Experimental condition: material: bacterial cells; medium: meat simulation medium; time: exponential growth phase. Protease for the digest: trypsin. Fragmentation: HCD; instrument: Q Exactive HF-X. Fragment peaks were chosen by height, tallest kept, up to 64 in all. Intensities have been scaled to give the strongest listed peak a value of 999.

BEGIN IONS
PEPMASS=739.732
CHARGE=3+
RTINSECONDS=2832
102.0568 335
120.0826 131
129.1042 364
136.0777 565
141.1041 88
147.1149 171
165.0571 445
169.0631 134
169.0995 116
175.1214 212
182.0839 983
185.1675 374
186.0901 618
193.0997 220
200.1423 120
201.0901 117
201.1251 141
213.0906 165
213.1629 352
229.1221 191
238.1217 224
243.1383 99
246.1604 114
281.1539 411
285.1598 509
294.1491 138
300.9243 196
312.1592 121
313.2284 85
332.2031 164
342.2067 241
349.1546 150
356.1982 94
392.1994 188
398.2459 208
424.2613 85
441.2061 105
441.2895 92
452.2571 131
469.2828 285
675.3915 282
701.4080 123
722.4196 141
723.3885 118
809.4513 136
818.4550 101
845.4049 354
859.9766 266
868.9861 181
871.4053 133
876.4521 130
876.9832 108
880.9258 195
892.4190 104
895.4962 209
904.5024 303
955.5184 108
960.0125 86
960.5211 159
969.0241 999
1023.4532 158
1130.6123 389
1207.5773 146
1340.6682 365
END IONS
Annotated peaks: 182.08 is y1, 281.15 is y2, 186.09 is b2, 285.16 is b3, 398.25 is b4, 469.28 is b5, 701.41 is b14^2, 818.46 is b16^2, 868.99 is b17^2, 904.50 is b18^2, 969.02 is b19^2, 169.06 is b2-NH3, 452.26 is b5-NH3, 809.45 is b16-H2O^2, 859.98 is b17-H2O^2, 895.50 is b18-H2O^2, 960.01 is b19-H2O^2, 441.29 is a5, 185.17 is int(VL-CO), 200.14 is int(AK), 201.09 is int(AE), 201.13 is int(EV-CO), 213.16 is int(VL), 229.12 is int(EV), 313.23 is int(LAK), 102.06 is imm. E, 120.08 is imm. F, 136.08 is imm. Y, 960.52 is b19-H2O^2+i
Leading candidate: GQVLAKPGTITPHTSFTAEVY
How sure: 99%
Formula: C101H157N25O31
Theoretical neutral mass: 2216.1477 Da
Intensity explained: 56%
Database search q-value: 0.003
Taxon: Brochothrix thermosphacta
Order not fixed by the main ion series: G1-Q2, K6-T14, S15-F16